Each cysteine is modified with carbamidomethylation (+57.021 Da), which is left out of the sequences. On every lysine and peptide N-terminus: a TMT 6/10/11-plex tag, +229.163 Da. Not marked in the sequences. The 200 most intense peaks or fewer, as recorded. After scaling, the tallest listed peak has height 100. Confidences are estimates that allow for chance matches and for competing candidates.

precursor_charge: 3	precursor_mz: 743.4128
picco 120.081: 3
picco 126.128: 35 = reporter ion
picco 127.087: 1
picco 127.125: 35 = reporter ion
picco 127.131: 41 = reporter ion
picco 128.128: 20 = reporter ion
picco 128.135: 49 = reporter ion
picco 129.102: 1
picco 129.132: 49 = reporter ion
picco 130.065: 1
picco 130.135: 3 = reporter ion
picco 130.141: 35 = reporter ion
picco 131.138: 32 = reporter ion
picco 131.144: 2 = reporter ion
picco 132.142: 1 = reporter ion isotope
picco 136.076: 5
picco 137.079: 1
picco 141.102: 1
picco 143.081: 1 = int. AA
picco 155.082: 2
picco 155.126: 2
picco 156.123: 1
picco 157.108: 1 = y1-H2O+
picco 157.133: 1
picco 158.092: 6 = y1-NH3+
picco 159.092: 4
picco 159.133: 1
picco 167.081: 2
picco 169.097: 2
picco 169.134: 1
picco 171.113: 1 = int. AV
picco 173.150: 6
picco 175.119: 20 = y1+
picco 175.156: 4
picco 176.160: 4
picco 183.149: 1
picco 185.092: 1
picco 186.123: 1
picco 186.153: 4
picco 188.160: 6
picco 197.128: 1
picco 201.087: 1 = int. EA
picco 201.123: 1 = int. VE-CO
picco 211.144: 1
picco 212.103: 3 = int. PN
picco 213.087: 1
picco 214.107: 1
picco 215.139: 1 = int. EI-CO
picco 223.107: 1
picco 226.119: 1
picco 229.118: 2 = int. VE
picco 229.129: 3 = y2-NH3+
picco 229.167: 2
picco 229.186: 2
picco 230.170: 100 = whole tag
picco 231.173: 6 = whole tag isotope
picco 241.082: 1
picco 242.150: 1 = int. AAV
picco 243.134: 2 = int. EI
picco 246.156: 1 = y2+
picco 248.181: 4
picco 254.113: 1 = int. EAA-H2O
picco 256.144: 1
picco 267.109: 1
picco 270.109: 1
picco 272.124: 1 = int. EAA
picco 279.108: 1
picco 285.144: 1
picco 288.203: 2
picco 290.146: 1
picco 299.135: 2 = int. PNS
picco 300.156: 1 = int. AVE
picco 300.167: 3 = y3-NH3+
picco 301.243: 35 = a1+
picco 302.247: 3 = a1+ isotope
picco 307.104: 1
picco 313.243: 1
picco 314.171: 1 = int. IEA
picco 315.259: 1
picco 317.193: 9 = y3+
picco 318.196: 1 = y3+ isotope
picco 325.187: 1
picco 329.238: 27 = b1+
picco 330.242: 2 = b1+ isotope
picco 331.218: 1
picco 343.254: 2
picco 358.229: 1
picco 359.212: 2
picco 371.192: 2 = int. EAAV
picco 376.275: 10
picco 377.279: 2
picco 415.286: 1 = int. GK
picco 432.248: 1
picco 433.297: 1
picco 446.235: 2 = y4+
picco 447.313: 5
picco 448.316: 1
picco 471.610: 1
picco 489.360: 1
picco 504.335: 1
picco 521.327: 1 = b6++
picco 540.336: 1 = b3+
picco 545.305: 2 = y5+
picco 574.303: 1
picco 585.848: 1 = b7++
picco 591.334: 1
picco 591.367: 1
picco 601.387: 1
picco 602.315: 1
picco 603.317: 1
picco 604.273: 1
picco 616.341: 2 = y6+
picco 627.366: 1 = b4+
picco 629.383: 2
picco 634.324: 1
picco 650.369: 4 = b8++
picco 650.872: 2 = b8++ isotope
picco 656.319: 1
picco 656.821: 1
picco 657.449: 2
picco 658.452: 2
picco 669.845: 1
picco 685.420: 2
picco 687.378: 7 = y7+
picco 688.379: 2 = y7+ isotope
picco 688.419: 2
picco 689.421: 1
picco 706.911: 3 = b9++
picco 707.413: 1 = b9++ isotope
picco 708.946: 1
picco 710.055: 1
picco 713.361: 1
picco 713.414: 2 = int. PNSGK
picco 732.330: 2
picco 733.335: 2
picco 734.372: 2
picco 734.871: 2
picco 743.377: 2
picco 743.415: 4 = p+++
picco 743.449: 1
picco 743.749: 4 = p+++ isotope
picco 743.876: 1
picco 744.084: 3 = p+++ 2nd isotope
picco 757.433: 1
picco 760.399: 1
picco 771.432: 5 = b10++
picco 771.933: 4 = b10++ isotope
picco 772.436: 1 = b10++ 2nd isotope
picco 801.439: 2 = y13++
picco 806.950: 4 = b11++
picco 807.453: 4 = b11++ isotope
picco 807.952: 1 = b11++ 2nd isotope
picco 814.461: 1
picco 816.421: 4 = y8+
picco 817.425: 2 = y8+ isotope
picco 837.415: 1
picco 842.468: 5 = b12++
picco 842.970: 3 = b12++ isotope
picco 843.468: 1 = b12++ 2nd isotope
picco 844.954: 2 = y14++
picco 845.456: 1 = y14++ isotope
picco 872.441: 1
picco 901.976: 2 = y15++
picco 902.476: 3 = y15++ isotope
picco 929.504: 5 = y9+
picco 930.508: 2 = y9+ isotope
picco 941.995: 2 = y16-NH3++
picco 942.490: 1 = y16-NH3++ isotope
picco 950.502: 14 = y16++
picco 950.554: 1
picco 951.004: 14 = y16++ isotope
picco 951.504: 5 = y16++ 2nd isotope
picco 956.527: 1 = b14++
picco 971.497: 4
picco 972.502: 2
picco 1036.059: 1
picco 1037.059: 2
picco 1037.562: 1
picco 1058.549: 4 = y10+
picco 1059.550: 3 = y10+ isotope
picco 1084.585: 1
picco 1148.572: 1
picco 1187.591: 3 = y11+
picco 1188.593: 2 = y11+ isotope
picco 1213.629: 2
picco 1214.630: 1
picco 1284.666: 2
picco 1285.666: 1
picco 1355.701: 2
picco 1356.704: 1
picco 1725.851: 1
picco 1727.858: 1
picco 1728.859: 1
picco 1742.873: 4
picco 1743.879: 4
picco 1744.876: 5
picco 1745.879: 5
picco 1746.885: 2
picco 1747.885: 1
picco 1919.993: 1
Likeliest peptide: VPNSGKEEIEAAVEAAR, firm, 99%
Formula: C90[13C]8H164N24[15N]2O32
Calculated monoisotopic mass: 2227.2214 Da
Error: -2.2 ppm
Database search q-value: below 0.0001
From protein: 2-aminomuconic semialdehyde dehydrogenase (Aldh8a1, Q8BH00)
Location: 39-55
Neutral mass: 2227.217 Da

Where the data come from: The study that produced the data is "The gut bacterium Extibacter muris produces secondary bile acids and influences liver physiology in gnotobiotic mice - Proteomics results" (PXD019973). Sample source (organism): Mus musculus. Experimental condition: material: liver. Proteolysis was carried out with trypsin. The experiment used Q Exactive HF as its mass spectrometer.